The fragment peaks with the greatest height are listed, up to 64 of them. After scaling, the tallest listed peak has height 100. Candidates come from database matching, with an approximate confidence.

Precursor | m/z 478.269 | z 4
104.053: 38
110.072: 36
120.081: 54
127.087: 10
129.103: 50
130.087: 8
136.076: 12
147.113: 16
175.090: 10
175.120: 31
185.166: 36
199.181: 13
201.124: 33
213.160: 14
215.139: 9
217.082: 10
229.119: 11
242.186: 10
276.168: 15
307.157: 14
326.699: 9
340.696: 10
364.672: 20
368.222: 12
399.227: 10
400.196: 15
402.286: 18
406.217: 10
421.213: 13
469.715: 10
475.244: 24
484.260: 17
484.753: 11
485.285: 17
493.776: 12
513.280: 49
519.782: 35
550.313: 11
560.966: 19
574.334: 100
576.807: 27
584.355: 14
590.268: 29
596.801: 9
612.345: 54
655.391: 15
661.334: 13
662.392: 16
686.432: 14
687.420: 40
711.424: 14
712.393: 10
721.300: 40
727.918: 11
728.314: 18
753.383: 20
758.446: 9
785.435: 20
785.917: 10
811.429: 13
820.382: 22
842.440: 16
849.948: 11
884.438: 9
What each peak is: y1 +R = 175.120, y3 +KV = 402.286, y5 +GD = 574.334, y6 +I = 687.420, y7 +A = 758.446, y9²⁺ +NN = 493.776, y10²⁺ +I = 550.313, b6²⁺ = 340.696, b7 +M = 811.429, b7²⁺ = 406.217, b9²⁺ +IN = 519.782, b10²⁺ +N = 576.807, y13-NH3²⁺ = 712.393, Imm-M = 104.053, Imm-H = 110.072, Imm-F = 120.081
Candidate peptides:
  FGHKPLMINNAIGDKVR, confident
Mods: none | Molecular formula: C85H140N26O22S | Bonds covered: 9 of 16 | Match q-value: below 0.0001 | From protein: Conserved hypothetical archaeal protein (MMP0312, Q6M0F9) | Protein positions: 21-37 | Residues whose order the peaks leave open: F1-L6, G13-D14, K15-V16
Further peaks fit a co-eluting peptide: RADGIVVMDYHR/3 at m/z 477.91, with b4 = 400.196, y3 = 475.244, b5 = 513.280, y4 = 590.268, b6 = 612.345, y6 = 820.382

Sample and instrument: Organisms in this study: Nitratidesulfovibrio vulgaris str. Hildenborough and Methanococcus maripaludis S2. Sample conditions: material: whole cells; medium: CCMA medium, anaerobic, 37 °C; time: stationary phase. Protein digestion was performed with trypsin. Instrument and fragmentation method: Orbitrap Exploris 480, HCD.